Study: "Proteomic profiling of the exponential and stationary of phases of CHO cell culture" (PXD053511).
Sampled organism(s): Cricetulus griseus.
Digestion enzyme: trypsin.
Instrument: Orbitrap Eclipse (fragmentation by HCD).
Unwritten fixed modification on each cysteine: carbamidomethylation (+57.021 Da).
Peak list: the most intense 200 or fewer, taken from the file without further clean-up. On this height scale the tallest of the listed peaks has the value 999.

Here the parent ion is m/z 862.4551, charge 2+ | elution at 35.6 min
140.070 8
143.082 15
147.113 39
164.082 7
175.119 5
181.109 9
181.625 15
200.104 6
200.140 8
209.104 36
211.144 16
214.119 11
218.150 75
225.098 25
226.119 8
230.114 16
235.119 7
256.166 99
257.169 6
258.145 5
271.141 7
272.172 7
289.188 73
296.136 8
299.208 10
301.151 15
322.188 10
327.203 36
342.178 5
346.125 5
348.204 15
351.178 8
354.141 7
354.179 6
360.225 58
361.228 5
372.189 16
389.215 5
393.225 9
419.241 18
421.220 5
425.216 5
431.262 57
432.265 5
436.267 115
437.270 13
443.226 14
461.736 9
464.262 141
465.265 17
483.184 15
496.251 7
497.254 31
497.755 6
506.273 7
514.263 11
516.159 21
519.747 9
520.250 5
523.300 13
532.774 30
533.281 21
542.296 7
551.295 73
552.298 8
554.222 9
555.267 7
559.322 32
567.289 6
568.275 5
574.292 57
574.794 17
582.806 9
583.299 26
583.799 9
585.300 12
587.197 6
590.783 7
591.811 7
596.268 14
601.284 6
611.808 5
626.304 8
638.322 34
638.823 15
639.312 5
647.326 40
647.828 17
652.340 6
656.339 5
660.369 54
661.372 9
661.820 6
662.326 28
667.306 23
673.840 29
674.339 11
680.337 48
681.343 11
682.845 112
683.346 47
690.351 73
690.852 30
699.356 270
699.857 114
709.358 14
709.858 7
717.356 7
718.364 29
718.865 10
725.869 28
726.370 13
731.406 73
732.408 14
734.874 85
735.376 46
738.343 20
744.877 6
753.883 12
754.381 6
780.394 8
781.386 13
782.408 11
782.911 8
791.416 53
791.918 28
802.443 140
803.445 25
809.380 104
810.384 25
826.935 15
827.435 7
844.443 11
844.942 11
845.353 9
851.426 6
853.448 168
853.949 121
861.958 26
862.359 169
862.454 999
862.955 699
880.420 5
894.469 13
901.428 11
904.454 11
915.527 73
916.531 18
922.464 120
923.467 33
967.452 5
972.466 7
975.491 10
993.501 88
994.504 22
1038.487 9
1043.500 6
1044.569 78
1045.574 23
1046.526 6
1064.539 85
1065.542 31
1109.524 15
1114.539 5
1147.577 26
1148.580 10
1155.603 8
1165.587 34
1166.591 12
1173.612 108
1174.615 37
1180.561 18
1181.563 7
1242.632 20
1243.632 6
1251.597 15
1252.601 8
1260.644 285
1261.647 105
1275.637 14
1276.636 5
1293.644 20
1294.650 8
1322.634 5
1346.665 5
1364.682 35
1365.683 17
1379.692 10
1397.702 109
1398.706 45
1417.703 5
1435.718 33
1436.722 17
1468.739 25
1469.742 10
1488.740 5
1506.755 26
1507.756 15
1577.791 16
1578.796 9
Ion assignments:
147.113: y1 +K
218.150: y2 +A
289.188: y3 +A
360.225: y4 +A
431.262: y5 +A
559.322: y6 +Q
660.369: y7 +T
731.406: y8 +A
802.443: y9 +A
915.527: y10 +I
1044.569: y11 +E
1173.612: y12 +E
1260.644: y13 +S
1397.702: y14 +H
699.356: y14^2+
1468.739: y15 +A
734.874: y15^2+
791.416: y16^2+ +L
826.935: y17^2+ +A
143.082: b2 +AA
256.166: b3 +L
327.203: b4 +A
464.262: b5 +H
551.295: b6 +S
680.337: b7 +E
809.380: b8 +E
922.464: b9 +I
461.736: b9^2+
993.501: b10 +A
497.254: b10^2+
1064.539: b11 +A
532.774: b11^2+
1165.587: b12 +T
583.299: b12^2+
1293.644: b13 +Q
647.326: b13^2+
1364.682: b14 +A
682.845: b14^2+
1435.718: b15 +A
718.364: b15^2+
1506.755: b16 +A
753.883: b16^2+
1577.791: b17 +A
200.140: y2-18
542.296: y6-17
1155.603: y12-18
1242.632: y13-18
1379.692: y14-18
690.351: y14-18^2+
725.869: y15-18^2+
782.408: y16-18^2+
662.326: b7-18
904.454: b9-18
975.491: b10-18
1046.526: b11-18
1147.577: b12-18
574.292: b12-18^2+
1275.637: b13-18
638.322: b13-18^2+
1346.665: b14-18
673.840: b14-18^2+
1417.703: b15-18
709.358: b15-18^2+
1488.740: b16-18
744.877: b16-18^2+
780.394: b17-18^2+
299.208: a4
436.267: a5
523.300: a6
652.340: a7
781.386: a8
894.469: a9
853.448: p-18^2+
862.454: p^2+
181.109: internal-AH-28
200.104: internal-QA
209.104: internal-AH
214.119: internal-AAA
225.098: internal-HS
230.114: internal-TQ
271.141: internal-QAA
296.136: internal-AHS
301.151: internal-ATQ
322.188: internal-LAH
342.178: internal-QAAA
346.125: internal-SEE
354.141: internal-HSE
372.189: internal-AATQ
393.225: internal-ALAH
483.184: internal-HSEE
257.169: b3 isotope
361.228: y4 isotope
432.265: y5 isotope
437.270: a5 isotope
465.265: b5 isotope
497.755: b10^2+ isotope
533.281: b11^2+ isotope
552.298: b6 isotope
574.794: b12-18^2+ isotope
583.799: b12^2+ isotope
638.823: b13-18^2+ isotope
647.828: b13^2+ isotope
661.372: y7 isotope
674.339: b14-18^2+ isotope
681.343: b7 isotope
683.346: b14^2+ isotope
690.852: y14-18^2+ isotope
699.857: y14^2+ isotope
709.858: b15-18^2+ isotope
718.865: b15^2+ isotope
726.370: y15-18^2+ isotope
732.408: y8 isotope
735.376: y15^2+ isotope
754.381: b16^2+ isotope
782.911: y16-18^2+ isotope
791.918: y16^2+ isotope
803.445: y9 isotope
810.384: b8 isotope
827.435: y17^2+ isotope
853.949: p-18^2+ isotope
862.955: p^2+ isotope
916.531: y10 isotope
923.467: b9 isotope
994.504: b10 isotope
1045.574: y11 isotope
1065.542: b11 isotope
1148.580: b12-18 isotope
1166.591: b12 isotope
1174.615: y12 isotope
1243.632: y13-18 isotope
1261.647: y13 isotope
1276.636: b13-18 isotope
1294.650: b13 isotope
1365.683: b14 isotope
1398.706: y14 isotope
1436.722: b15 isotope
1469.742: y15 isotope
1507.756: b16 isotope
1578.796: b17 isotope
Matches: {"AALAHSEEIAATQAAAAK": "99%"}
PTMs: none
Elemental formula: C73H122N22O26
Share of listed intensity explained: 90%
Cleavages seen: 17 of 17
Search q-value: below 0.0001
Precursor neutral mass: 1722.896 Da
Residues whose order the peaks leave open: none